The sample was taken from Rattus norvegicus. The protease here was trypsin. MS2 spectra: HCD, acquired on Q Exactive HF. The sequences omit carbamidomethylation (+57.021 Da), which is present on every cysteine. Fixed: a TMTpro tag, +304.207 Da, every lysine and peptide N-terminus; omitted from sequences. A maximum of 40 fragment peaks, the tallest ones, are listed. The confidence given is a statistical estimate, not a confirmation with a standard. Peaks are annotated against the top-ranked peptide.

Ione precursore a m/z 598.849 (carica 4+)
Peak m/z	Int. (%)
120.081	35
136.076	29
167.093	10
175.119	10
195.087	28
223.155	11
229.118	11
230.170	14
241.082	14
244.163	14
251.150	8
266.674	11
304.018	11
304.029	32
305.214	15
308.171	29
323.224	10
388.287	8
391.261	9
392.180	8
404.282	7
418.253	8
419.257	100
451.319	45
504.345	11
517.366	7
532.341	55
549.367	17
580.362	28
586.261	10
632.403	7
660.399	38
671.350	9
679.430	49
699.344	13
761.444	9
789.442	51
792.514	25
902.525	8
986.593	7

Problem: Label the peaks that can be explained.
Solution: [(419.257, "b1"), (532.341, "b2"), (789.442, "b4"), (679.430, "y3"), (451.319, "y1"), (660.399, "b3"), (136.076, "imm. Y"), (308.171, "IGH internal"), (580.362, "y2"), (195.087, "GH internal"), (792.514, "y4"), (305.214, "tag ion"), (223.155, "HI-CO internal"), (504.345, "a2"), (229.118, "LD internal"), (167.093, "GH-CO internal"), (391.261, "a1"), (761.444, "a4"), (902.525, "b5"), (392.180, "LDY internal"), (251.150, "HI internal"), (632.403, "a3"), (986.593, "y6")]

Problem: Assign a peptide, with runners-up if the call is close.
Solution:
#1 NLQEILDYIGHIVEK - secure, 99%

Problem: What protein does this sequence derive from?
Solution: Cytochrome P450 2B1 (Cyp2b1, P00176), residues 237 to 251 (shared; other genes: 3).

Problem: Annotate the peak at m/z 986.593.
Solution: m/z 986.593 represents y6, namely the last 6 residues (GHIVEK), charge 1+.

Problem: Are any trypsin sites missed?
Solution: No.

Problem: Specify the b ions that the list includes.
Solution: b1, b2, b3, b4 and b5.